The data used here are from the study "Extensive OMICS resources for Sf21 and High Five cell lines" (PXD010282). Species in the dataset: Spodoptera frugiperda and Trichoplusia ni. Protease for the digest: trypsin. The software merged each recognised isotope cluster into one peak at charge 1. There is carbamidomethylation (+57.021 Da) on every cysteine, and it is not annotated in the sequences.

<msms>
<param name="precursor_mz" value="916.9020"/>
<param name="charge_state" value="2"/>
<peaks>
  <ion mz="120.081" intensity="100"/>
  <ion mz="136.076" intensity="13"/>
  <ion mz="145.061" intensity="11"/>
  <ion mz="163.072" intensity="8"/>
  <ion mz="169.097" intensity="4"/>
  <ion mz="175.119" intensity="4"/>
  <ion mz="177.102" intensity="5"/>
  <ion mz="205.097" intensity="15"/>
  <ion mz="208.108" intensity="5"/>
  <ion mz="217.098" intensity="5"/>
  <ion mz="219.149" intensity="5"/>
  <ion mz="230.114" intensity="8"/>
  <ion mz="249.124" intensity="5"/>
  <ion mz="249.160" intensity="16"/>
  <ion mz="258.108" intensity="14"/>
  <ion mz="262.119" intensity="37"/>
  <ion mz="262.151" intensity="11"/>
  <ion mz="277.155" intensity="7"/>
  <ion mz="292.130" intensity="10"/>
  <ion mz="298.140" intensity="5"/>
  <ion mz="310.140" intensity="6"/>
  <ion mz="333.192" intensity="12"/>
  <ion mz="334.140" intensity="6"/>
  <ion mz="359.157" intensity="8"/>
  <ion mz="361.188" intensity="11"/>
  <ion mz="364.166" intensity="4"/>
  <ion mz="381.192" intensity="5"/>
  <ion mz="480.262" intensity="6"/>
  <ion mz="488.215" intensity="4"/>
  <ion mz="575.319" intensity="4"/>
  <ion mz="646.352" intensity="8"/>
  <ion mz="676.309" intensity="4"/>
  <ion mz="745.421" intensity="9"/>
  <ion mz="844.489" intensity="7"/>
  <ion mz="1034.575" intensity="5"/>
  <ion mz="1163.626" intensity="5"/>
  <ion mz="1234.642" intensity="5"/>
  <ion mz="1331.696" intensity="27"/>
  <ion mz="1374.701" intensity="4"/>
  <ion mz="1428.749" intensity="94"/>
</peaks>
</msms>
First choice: GGFVFGEIDNETQEFGS 0.90
Mods: none; Elemental formula: C81H113N19O30; Error: -0.3 ppm; Matched intensity: 41%; Bonds covered: 4 of 16; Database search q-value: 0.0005
Matched peaks: 120.081 F immonium, 262.119 b3, 333.192 a4, 361.188 b4, 145.061 y2-H2O, 292.130 y3-H2O, 163.072 y2, 359.157 ETQ internal, 334.140 FGE internal, 310.140 y3, 676.309 b7-H2O